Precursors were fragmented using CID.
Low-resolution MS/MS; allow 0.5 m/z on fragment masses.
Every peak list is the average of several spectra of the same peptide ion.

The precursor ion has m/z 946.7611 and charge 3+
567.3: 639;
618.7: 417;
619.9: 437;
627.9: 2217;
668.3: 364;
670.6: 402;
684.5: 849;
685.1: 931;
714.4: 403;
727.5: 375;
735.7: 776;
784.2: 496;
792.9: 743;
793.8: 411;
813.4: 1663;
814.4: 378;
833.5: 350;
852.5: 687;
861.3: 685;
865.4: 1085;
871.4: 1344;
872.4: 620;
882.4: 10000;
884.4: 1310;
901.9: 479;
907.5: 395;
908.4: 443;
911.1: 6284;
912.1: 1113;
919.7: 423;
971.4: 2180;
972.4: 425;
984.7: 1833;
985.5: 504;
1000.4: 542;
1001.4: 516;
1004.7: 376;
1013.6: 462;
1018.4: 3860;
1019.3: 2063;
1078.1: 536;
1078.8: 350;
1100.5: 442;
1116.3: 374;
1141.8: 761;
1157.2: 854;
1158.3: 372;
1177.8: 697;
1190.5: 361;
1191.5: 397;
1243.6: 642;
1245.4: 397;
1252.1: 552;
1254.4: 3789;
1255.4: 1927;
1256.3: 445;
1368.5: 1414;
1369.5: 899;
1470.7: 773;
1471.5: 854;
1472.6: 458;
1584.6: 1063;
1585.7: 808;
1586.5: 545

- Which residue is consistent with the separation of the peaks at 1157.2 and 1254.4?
  For a gap of 97.2, the match is proline (P), with residue mass 97.1.

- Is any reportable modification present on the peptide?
  Yes, this peptide carries oxidation on M23.

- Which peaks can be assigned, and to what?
  627.9 -> y11(2+) | 685.1 -> y12(2+) | 792.9 -> b14(2+) | 813.4 -> y6 | 814.4 -> y6 13C | 871.4 -> b7 | 872.4 -> b7 13C | 884.4 -> y7 | 911.1 -> y17(2+) | 971.4 -> y8 | 972.4 -> y8 13C | 984.7 -> y18(2+) | 1000.4 -> b8-H2O | 1013.6 -> b19(2+) | 1018.4 -> b8 | 1019.3 -> b8 13C | 1078.1 -> b20(2+) | 1100.5 -> y9 | 1157.2 -> y10 | 1158.3 -> y10 13C | 1177.8 -> b22(2+) | 1243.6 -> b10 | 1254.4 -> y11 | 1255.4 -> y11 13C | 1368.5 -> y12 | 1369.5 -> y12 13C | 1470.7 -> b13 | 1471.5 -> b13 13C | 1584.6 -> b14 | 1585.7 -> b14 13C

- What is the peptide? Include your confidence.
  FGQHSWQFPQGGINPGESAEQAM(+15.99)YR [0.99]